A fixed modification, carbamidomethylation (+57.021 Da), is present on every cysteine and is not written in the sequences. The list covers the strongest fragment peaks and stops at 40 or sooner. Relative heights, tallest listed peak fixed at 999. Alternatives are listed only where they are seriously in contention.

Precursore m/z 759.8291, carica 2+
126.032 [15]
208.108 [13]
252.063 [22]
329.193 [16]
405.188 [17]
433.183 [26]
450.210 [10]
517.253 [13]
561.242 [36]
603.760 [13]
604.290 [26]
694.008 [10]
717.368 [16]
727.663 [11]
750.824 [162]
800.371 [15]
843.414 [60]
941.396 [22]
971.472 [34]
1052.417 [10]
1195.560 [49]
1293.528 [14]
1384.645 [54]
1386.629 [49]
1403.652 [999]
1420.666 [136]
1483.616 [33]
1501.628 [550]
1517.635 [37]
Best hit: QPSHQGS(+79.97)ISGMGPR - firm, 99%
Mass error: -0.6 ppm; Share of listed intensity explained: 21%; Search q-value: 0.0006; Residues the ladder does not order: Q1-P2, G6-S7, G10-M11, G12-R14
Peak annotations: 329.193 is y3; 517.253 is y5; 604.290 is y6; 717.368 is y7; 941.396 is y9; 603.760 is y11(2+); 1293.528 is y12; 450.210 is b4; 843.414 is y9-H3PO4; 971.472 is y10-H3PO4; 1052.417 is y10-NH3; 1195.560 is y12-H3PO4; 208.108 is b2-H2O; 433.183 is b4-NH3; 561.242 is b5-NH3; 750.824 is precursor-H2O(2+)

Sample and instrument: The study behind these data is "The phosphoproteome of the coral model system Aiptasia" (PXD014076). The origin of the sample is Exaiptasia diaphana. Conditions of this sample: material: whole anemones; extract: TiO2 phosphopeptide enrichment after high pH fractionation. The protein sample was treated with trypsin for digestion. Where isotope peaks gave a fragment's charge, it was converted to its singly charged m/z.